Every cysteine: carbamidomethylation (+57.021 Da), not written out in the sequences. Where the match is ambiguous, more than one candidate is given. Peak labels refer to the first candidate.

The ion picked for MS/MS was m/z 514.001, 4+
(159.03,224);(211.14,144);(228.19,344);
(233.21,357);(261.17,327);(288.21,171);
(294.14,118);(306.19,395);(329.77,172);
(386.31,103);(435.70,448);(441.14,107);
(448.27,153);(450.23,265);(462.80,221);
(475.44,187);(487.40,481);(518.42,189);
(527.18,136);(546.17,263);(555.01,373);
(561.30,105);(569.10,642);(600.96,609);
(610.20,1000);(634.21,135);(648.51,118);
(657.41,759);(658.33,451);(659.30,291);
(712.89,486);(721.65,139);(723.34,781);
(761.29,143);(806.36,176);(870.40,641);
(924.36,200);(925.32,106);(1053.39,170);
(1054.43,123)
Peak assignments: y4 = 448.27, y5 = 561.30, y6++ = 329.77, b5++ = 261.17, b7++ = 386.31, b9++ = 487.40, b10++ = 569.10, a3 = 294.14, b6 or b11++ = 634.21
Sequence: PSHAQLHSDYMQPLTEAK (fairly high, 90%)
Modified residues: none; Elemental formula: C89H137N25O29S; Bonds covered: 7 of 17; Residues whose order the peaks leave open: P1-Q5, L6-H7, S8-D9, M11-Q12, T15-K18

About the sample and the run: Species in the dataset: Homo sapiens and Human coronavirus OC43. Sample conditions: strain: HEK293; material: cells. The proteins were cleaved with trypsin. Spectra were recorded on Orbitrap Fusion Lumos using HCD fragmentation. The fragment scans are low resolution (about ±0.5 m/z).